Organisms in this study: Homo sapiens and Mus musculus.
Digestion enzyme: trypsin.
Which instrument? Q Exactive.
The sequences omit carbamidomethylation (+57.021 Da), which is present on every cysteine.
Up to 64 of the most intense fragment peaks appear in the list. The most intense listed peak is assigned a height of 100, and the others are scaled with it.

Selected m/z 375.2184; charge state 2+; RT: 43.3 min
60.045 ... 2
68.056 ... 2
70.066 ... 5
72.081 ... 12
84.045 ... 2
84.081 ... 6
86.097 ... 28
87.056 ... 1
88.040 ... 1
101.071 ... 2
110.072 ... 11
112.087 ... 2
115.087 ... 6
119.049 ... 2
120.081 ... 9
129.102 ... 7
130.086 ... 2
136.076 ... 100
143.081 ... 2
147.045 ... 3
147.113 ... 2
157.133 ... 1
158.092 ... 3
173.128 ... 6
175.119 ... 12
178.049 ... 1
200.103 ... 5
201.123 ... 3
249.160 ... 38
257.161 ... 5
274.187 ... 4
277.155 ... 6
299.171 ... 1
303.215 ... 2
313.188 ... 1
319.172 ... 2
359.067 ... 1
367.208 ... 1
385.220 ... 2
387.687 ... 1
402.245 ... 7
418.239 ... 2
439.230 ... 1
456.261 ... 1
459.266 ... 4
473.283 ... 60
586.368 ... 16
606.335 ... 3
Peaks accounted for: 175.119 [y1 +R]; 402.245 [y4 +IGG]; 473.283 [y5 +A]; 277.155 [b2 +LY]; 158.092 [y1-NH3]; 385.220 [y4-NH3]; 456.261 [y5-NH3]; 249.160 [a2]; 299.171 [internal AIGG]; 86.097 [imm. L/I]; 112.087 [imm. R-NH3]; 136.076 [imm. Y]
Interpretation: LYAIGGR
Est. probability: 0.25
Alternative assignments: IYALGGR, probability 0.25; LYALGGR, probability 0.25
Neutral mass: 748.422 Da